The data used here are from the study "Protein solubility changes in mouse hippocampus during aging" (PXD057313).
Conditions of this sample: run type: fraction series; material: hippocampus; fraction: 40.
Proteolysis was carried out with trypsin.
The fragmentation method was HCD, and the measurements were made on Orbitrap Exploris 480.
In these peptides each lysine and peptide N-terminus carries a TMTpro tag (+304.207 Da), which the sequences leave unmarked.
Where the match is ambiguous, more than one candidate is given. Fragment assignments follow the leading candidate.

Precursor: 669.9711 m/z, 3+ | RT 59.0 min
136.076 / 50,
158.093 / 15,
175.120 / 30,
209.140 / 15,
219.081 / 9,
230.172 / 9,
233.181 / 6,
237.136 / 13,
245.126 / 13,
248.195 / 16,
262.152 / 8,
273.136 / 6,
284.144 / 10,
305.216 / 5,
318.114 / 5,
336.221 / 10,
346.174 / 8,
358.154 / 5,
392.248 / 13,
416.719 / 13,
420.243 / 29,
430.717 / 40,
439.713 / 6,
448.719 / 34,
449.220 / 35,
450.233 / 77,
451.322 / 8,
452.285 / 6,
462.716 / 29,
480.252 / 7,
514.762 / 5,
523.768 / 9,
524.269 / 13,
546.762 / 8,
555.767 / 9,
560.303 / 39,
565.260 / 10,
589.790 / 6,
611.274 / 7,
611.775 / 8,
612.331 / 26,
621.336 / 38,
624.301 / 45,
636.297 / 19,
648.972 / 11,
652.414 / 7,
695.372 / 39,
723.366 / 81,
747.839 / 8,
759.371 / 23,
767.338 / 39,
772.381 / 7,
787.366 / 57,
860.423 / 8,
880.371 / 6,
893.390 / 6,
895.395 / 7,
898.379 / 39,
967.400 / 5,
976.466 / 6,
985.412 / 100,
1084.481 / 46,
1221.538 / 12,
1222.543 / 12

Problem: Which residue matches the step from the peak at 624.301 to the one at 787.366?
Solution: For a gap of 163.065, the match is tyrosine (Y), with residue mass 163.063.

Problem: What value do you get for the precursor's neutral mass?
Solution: Subtract 1.00728 from the m/z and multiply the result by 3: 2006.891 Da.

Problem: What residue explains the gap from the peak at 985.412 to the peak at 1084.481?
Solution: Subtraction gives 99.069, which matches the residue mass of valine (V) (99.068).

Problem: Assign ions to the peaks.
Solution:
175.12: y1
262.15: y2
450.23: y4
565.26: y5
636.30: y6
767.34: y7
898.38: y8
985.41: y9
1084.48: y10
1221.54: y11
611.27: y11++
420.24: b1
624.30: b3
787.37: b4
462.72: b5++
555.77: b7++
158.09: y1-NH3
245.13: y2-NH3
346.17: y3-NH3
880.37: y8-H2O
967.40: y9-H2O
560.30: b3-CH4SO
723.37: b4-CH4SO
860.42: b5-CH4SO
546.76: b7-H2O++
392.25: a1
759.37: a4
209.14: HV-CO internal
219.08: SM internal
237.14: HV internal
318.11: MAD internal
358.15: GYH internal
136.08: imm. Y
305.22: cleaved tag
611.78: y11++ M+1
1222.54: y11 M+1

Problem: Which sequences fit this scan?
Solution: DM[Oxidation]GYHVSMMADSTSR (99%)

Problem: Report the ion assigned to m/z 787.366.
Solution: The signal at m/z 787.366 corresponds to b4, namely the first 4 residues (DMGY), charge 1+.

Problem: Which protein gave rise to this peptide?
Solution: V-type proton ATPase catalytic subunit A (Atp6v1a, P50516), residues 339 to 353.

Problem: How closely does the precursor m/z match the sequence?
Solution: m/z (calc) = 669.9680; error = +4.7 ppm.